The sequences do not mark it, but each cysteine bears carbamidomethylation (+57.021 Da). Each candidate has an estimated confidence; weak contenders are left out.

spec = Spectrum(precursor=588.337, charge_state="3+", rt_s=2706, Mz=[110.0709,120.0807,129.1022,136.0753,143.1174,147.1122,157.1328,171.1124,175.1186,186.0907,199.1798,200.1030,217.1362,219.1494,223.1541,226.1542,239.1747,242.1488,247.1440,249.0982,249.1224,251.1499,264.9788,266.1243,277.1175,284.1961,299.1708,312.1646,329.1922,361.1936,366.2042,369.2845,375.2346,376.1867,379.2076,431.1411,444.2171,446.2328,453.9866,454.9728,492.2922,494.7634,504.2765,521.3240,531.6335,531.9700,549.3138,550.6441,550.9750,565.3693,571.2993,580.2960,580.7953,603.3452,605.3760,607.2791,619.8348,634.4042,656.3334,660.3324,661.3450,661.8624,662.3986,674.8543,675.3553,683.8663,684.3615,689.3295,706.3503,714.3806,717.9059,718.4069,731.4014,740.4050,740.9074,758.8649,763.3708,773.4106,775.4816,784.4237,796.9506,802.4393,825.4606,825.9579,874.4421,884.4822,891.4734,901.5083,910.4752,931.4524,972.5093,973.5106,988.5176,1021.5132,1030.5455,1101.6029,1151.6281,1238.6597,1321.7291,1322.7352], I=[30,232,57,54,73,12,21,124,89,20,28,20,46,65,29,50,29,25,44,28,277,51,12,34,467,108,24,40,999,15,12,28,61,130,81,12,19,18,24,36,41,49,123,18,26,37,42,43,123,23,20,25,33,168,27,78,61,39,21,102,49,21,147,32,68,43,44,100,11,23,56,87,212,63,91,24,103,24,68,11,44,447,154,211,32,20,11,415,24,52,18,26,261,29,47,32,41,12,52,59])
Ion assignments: imm(H) (110.0709), imm(Y) (136.0753), a2 (143.1174), b2 (171.1124), y1 (175.1186), int(HL-CO) (223.1541), int(PK) (226.1542), int(IQ) (242.1488), int(HL) (251.1499), int(QH) (266.1243), b3 (284.1961), y3-NH3 (312.1646), y3 (329.1922), int(IQH) (379.2076), y4 (444.2171), y8^2+ (446.2328), int(LIQH) (492.2922), y9^2+ (494.7634), y14^3+ (531.6335), y14^3+ M+1 (531.9700), y15^3+ (550.6441), y5 (607.2791), y11^2+ (619.8348), a6 (634.4042), int(PKGVYD) (660.3324), b6 (662.3986), y12-H2O^2+ (674.8543), y12-NH3^2+ (675.3553), y12^2+ (683.8663), y12^2+ M+1 (684.3615), y6-NH3 (689.3295), y6 (706.3503), b13^2+ (717.9059), b13^2+ M+1 (718.4069), y13-H2O^2+ (731.4014), y13^2+ (740.4050), y13^2+ M+1 (740.9074), y7 (763.3708), b7 (775.4816), y14^2+ (796.9506), y15^2+ (825.4606), y15^2+ M+1 (825.9579), y8-NH3 (874.4421), y8 (891.4734), y9 (988.5176), y10 (1101.6029), y11 (1238.6597)
Interpretation: IGLIQHLPKGVYDPGR
How sure: confident, 99%
Also possible: none close
PTMs: none; Formula: C81H131N23O21; Calculated monoisotopic mass: 1761.9890 Da; Explained intensity: 53%; Species: Homo sapiens; Order taken from the database: P14-G15

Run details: Species of origin: Homo sapiens. Protein cleavage by trypsin. Fragmentation was done with HCD.